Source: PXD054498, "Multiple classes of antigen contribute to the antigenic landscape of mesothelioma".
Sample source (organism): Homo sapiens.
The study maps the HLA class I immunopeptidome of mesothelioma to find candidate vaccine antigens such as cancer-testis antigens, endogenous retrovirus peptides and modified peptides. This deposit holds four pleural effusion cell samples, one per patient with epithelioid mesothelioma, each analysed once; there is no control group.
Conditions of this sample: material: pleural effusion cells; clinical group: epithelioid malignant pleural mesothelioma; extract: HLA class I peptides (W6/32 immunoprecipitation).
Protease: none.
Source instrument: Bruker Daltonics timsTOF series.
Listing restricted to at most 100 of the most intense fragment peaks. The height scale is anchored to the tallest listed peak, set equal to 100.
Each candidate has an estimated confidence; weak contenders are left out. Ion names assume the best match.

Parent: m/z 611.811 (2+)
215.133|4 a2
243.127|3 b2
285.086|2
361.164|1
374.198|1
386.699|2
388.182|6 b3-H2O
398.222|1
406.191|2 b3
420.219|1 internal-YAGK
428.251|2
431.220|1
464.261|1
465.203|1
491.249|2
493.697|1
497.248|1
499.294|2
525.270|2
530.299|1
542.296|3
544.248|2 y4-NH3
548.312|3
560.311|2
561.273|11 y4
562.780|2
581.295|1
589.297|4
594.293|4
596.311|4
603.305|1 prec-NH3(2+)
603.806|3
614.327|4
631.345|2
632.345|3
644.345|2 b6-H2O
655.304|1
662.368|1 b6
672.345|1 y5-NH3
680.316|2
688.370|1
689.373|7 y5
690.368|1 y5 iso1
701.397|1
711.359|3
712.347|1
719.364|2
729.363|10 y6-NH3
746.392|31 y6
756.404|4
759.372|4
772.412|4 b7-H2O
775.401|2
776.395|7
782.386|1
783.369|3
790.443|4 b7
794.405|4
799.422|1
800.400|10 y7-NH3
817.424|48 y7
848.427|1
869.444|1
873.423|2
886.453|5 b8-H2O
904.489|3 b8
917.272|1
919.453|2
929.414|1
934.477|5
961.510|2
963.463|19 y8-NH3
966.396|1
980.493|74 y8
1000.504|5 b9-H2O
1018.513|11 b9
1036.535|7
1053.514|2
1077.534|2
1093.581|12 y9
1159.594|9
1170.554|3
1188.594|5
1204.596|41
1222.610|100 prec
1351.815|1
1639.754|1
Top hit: EIYAGKKNNW
Assignment confidence: high
Could also be: none
Chemical formula: C56H83N15O16 | Explained intensity: 68% | Cleavages seen: 9 of 9 | From protein: BRISC and BRCA1-A complex member 2 (BABAM2, Q9NXR7) | Observed mass: 1221.607 Da | Residues the ladder does not order: none